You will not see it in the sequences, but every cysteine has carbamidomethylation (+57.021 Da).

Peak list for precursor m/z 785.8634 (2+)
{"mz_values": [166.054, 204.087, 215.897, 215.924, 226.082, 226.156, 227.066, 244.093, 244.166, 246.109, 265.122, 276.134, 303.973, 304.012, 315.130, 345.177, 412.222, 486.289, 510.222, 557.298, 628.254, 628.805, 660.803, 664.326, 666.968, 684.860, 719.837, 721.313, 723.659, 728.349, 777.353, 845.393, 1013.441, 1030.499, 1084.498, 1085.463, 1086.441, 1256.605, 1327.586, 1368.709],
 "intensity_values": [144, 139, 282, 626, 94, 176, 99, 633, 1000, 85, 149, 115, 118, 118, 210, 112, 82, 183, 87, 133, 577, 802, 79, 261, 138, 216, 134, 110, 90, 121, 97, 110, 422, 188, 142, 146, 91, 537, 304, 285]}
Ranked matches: {"DQAPEGKDEDLEPK": "almost certain, 99%"}
Mass error: -2.3 ppm | Matched intensity: 53% | Backbone bonds with an ion: 7 of 13 | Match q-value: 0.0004 | Organism: Bos taurus
Peaks accounted for:
226.082  b2-H2O
226.156  y2-H2O
227.066  b2-NH3
244.093  b2
244.166  y2
315.130  b3
412.222  int PEGK
486.289  y4
628.805  y11^2
664.326  y12^2
719.837  y13-NH3^2
728.349  y13^2
777.353  p-NH3^2
845.393  y7
1030.499  y9
1256.605  y11
1327.586  b12

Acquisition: The biological material was derived from Bos taurus. The study asks how a high versus moderate plane of nutrition from 2 to 12 weeks of age affects the proteome of the hypothalamic arcuate nucleus in dairy bull calves, in the context of earlier reproductive development. Arcuate nucleus tissue was collected at 12 weeks of age from calves in both diet groups and analysed by label-free proteomics, alongside miRNA and mRNA sequencing. Digest: trypsin. Instrument: Q Exactive HF; fragmentation: HCD.